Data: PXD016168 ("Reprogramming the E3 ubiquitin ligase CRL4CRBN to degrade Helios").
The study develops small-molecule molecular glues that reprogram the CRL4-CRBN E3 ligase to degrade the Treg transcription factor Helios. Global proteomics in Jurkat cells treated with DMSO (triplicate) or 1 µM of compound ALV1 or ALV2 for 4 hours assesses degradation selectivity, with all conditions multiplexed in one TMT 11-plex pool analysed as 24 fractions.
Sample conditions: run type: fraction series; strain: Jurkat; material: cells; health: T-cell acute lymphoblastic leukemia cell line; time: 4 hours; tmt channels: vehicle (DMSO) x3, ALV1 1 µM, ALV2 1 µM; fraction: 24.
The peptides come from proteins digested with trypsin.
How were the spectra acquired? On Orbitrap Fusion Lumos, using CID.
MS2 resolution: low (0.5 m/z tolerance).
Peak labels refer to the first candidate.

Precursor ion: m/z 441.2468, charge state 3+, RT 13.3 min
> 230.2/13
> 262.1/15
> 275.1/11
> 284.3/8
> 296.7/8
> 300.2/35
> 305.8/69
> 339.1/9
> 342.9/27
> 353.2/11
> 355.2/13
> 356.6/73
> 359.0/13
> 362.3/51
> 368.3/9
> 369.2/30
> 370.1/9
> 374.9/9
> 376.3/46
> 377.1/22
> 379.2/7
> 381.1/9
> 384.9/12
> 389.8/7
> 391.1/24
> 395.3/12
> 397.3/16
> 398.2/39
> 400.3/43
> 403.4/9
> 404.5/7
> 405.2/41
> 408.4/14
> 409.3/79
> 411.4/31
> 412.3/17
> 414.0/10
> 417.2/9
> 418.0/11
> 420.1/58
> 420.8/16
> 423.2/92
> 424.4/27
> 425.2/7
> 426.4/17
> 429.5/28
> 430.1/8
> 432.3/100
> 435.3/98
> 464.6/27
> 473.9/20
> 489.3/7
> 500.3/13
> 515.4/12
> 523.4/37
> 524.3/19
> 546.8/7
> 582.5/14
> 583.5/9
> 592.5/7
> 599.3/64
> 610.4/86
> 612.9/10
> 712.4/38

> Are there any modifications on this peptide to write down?
Yes, as follows: oxidation on M8 and a TMT 6/10/11-plex tag on K9.

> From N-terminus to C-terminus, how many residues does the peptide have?
A total of 9 residues.

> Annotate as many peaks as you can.
435.3 [parent-18^3]; 610.4 [y3]; 356.6 [b6^2]; 305.8 [y3^2]; 599.3 [b5]; 362.3 [y4^2]; 376.3 [y1]; 400.3 [b7^2]; 712.4 [b6]; 523.4 [y2]; 300.2 [b5^2]; 473.9 [b8^2]; 500.3 [b4]; 275.1 [b2]; 592.5 [y3-18]

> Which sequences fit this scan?
HHPQVLSM[Oxidation]K[TMT6plex]
Match confidence: firm, 99%
Close rivals: none